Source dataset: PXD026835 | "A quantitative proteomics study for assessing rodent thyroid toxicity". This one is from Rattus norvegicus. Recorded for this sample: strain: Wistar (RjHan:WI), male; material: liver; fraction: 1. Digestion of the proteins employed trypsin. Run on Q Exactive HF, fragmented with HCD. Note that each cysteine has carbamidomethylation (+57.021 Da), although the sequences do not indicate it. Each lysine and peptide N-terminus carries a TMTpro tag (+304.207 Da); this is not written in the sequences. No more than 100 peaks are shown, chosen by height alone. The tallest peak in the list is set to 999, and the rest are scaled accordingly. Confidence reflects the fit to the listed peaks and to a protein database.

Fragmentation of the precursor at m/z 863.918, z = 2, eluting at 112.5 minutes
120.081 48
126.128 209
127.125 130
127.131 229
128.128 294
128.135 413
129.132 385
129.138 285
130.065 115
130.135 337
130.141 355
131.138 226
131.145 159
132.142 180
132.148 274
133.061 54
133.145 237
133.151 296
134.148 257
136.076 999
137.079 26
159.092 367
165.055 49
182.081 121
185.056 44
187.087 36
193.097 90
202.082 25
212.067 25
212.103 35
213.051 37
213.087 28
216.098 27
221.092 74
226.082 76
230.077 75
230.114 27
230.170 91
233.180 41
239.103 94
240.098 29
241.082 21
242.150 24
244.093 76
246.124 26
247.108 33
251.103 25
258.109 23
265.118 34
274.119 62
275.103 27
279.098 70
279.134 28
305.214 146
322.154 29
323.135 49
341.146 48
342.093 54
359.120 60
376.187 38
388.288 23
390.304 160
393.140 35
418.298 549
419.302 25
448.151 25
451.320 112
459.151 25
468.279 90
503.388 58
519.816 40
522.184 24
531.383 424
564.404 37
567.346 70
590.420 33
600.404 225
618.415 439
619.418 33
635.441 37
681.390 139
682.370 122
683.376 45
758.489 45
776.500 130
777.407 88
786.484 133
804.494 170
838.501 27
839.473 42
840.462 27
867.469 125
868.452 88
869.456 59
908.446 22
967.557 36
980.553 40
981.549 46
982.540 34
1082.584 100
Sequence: LISWYDNEYGY (prob. 99%)
Molecular formula: C76[13C]7H112N14[15N]2O24
Bonds covered: 8 of 10
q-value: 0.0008
Termini: one end was not made by the enzyme
Annotated peaks:
ion	m/z
Y immonium	136.076
b1	418.298
b3	618.415
b2	531.383
reporter	128.135
reporter	129.132
W immonium	159.092
reporter	130.141
reporter	130.135
reporter	133.151
reporter	128.128
reporter	129.138
reporter	132.148
reporter	134.148
reporter	133.145
reporter	127.131
reporter	131.138
b3-18	600.404
reporter	126.128
reporter	132.142
b4	804.494
a1	390.304
reporter	131.145
tag ion	305.214
b4-18	786.484
reporter	127.125
a4	776.500
y1	182.081
b6	1082.584
y2	239.103
internal-NE-18	226.082
internal-NE	244.093
internal-DN	230.077
y2-18	221.092
internal-YD	279.098
internal-SW	274.119
internal-DNE	359.120
a2	503.388
b5	967.557
internal-YDN	393.140
b3 M+1	619.418
a3	590.420
internal-NE-28	216.098
Y immonium M+1	137.079
internal-SW-28	246.124
internal-DN-28	202.082
b1 M+1	419.302
internal-YD-28	251.103
internal-YDNE	522.184